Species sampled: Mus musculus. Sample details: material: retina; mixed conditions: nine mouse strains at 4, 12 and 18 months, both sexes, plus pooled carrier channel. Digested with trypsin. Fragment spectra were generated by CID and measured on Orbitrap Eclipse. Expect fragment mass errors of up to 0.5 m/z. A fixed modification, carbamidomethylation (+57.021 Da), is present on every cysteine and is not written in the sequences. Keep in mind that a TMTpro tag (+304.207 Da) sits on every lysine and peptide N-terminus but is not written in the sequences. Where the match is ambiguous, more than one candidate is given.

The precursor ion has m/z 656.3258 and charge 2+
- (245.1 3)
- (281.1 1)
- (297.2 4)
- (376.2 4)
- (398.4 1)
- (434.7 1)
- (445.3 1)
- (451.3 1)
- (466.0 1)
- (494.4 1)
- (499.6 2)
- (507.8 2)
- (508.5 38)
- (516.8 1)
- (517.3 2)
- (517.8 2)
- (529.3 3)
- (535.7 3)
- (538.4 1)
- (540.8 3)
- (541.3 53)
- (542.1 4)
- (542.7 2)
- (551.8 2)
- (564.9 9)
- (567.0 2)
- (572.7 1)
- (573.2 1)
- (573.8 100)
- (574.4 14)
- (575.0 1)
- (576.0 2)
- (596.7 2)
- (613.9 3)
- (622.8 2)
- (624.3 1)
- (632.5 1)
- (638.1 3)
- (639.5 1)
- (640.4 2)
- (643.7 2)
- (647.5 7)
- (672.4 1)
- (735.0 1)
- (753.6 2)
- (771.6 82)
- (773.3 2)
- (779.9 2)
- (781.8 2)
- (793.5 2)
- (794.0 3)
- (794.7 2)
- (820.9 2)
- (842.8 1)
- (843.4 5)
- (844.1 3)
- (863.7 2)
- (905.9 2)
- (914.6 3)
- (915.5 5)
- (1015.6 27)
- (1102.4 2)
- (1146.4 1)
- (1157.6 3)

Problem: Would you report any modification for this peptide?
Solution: None.

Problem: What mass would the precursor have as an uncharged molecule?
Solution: Neutral mass = 2 × (m/z − 1.00728) = 1310.637 Da.

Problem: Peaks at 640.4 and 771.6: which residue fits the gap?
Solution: Taking the difference yields 131.2, in agreement with methionine (M), residue mass 131.0.

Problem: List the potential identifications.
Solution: {"FSTMPFMF": "almost certain"}

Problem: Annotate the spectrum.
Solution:
297.2,y2
541.3,y4
640.4,b3
647.5,parent-H2O 2+
771.6,b4
1015.6,b6